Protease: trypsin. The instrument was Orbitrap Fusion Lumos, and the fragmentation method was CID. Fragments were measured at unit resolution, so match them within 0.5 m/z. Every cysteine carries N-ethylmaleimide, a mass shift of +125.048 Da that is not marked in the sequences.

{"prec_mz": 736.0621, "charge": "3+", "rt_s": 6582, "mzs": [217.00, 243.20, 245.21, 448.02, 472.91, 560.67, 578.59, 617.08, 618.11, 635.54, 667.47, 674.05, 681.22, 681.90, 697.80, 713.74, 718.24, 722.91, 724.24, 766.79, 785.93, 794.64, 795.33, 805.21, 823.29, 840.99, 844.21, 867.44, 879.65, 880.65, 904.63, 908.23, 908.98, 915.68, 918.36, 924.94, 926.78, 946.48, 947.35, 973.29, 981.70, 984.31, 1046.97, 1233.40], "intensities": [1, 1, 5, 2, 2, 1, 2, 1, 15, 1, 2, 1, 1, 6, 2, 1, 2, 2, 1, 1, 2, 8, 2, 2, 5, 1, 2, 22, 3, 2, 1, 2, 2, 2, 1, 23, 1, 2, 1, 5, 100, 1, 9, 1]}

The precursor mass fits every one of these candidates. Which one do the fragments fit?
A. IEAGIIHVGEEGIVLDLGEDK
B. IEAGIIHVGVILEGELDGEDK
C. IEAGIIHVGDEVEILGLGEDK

IEAGIIHVGDEVEILGLGEDK, choice C. b and y ion matches: 10 for A, 9 for B and 16 for C.

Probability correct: 90%
Annotated peaks:
448.02,y4
618.11,y6
844.21,y8
1046.97,y20²⁺
681.90,b13²⁺
794.64,b15²⁺
823.29,b16²⁺
879.65,b17²⁺
908.23,b18²⁺
785.93,b15-H2O²⁺